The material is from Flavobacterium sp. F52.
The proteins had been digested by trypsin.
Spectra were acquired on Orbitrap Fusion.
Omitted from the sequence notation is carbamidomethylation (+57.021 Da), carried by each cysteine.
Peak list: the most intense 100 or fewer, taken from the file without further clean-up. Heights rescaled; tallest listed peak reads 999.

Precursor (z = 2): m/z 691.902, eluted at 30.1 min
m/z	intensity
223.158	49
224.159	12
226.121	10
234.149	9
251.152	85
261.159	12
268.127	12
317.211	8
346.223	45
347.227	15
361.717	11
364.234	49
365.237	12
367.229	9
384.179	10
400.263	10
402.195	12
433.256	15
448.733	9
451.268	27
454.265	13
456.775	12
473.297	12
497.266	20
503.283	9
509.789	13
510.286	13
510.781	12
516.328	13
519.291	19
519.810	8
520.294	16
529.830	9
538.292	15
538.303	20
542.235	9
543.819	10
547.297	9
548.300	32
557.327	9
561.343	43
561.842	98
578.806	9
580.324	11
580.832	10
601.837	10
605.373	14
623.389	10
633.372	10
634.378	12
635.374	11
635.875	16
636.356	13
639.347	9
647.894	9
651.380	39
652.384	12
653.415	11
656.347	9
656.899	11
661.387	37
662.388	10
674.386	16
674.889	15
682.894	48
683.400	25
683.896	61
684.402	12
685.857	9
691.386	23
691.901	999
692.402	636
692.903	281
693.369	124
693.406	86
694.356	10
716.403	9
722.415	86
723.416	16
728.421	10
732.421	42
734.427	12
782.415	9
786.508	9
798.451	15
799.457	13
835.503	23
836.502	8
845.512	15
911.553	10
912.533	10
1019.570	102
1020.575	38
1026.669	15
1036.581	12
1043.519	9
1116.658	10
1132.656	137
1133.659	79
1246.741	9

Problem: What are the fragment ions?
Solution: y2 +SK at 234.149, y5 +NSI at 548.300, y6 +L at 661.387, y7 +A at 732.421, y8 +I at 845.512, y10 +SS at 1019.570, y11 +L at 1132.656, b2 +HL at 251.152, b3 +L at 364.234, b4 +S at 451.268, b5 +S at 538.303, b6 +I at 651.380, b7 +A at 722.415, b7++ at 361.717, b8 +L at 835.503, b10 +NS at 1036.581, b3-H2O at 346.223, b4-H2O at 433.256, b6-H2O at 633.372, b10-H2O++ at 509.789, a2 at 223.158, a6 at 623.389, parent-H2O++ at 682.894, parent++ at 691.901, internal NSIS at 402.195, a2 isotope at 224.159, b3-H2O isotope at 347.227, b3 isotope at 365.237, b10-H2O++ isotope at 510.286, b6 isotope at 652.384, y6 isotope at 662.388, parent-H2O++ isotope at 683.400, parent++ isotope at 692.402, parent++ 2nd isotope at 692.903, parent++ 3rd isotope at 693.406, b7 isotope at 723.416, b8 isotope at 836.502, y10 isotope at 1020.575, y11 isotope at 1133.659

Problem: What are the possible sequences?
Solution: HLLSSIALNSISK
Certainty: 0.99

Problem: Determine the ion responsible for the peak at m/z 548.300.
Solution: You are looking at y5 at m/z 548.300, which corresponds to the last 5 residues (NSISK), charge 1+.

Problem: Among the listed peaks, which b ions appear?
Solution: b2, b3, b4, b5, b6, b7, b8 and b10.